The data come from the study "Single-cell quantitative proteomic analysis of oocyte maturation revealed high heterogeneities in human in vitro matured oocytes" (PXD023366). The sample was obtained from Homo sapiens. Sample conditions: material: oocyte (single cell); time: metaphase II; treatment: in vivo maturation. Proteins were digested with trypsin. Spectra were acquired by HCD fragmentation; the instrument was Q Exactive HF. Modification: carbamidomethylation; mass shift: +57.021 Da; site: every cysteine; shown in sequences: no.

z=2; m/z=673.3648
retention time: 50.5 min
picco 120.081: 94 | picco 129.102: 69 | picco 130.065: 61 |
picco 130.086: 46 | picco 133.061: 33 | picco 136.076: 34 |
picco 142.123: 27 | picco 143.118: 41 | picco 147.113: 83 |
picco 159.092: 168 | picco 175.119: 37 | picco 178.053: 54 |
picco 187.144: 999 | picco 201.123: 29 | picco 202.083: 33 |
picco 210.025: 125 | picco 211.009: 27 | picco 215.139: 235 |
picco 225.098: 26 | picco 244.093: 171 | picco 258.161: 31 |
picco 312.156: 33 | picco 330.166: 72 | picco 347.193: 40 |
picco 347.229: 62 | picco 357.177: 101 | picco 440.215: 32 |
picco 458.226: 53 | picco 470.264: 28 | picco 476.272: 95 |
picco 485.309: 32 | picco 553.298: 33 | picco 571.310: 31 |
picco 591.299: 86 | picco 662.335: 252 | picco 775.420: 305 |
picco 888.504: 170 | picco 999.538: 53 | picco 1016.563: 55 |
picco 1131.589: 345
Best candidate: TIDQLLADESLK - secure, 99%
Theoretical neutral mass: 1344.7137 Da; Precursor mass error: +1.0 ppm; Share of listed intensity explained: 80%; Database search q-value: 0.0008; From protein: Inactive protein-arginine deiminase type-6 (PADI6, Q6TGC4); Protein positions: 545-556; Organism: Homo sapiens; Observed mass: 1344.715 Da; Order taken from the database: T1-I2, S10-L11
Annotated peaks:
picco 120.081: 94 <none> | picco 129.102: 69 <y1-H2O> | picco 130.065: 61 <none> |
picco 130.086: 46 <y1-NH3> | picco 133.061: 33 <none> | picco 136.076: 34 <none> |
picco 142.123: 27 <none> | picco 143.118: 41 <none> | picco 147.113: 83 <y1> |
picco 159.092: 168 <none> | picco 175.119: 37 <none> | picco 178.053: 54 <none> |
picco 187.144: 999 <a2> | picco 201.123: 29 <internal-SL> | picco 202.083: 33 <none> |
picco 210.025: 125 <none> | picco 211.009: 27 <none> | picco 215.139: 235 <b2> |
picco 225.098: 26 <none> | picco 244.093: 171 <internal-DQ> | picco 258.161: 31 <none> |
picco 312.156: 33 <b3-H2O> | picco 330.166: 72 <b3> | picco 347.193: 40 <none> |
picco 347.229: 62 <y3> | picco 357.177: 101 <internal-IDQ> | picco 440.215: 32 <b4-H2O> |
picco 458.226: 53 <b4> | picco 470.264: 28 <internal-IDQL> | picco 476.272: 95 <y4> |
picco 485.309: 32 <none> | picco 553.298: 33 <b5-H2O> | picco 571.310: 31 <b5> |
picco 591.299: 86 <y5> | picco 662.335: 252 <y6> | picco 775.420: 305 <y7> |
picco 888.504: 170 <y8> | picco 999.538: 53 <y9-NH3> | picco 1016.563: 55 <y9> |
picco 1131.589: 345 <y10>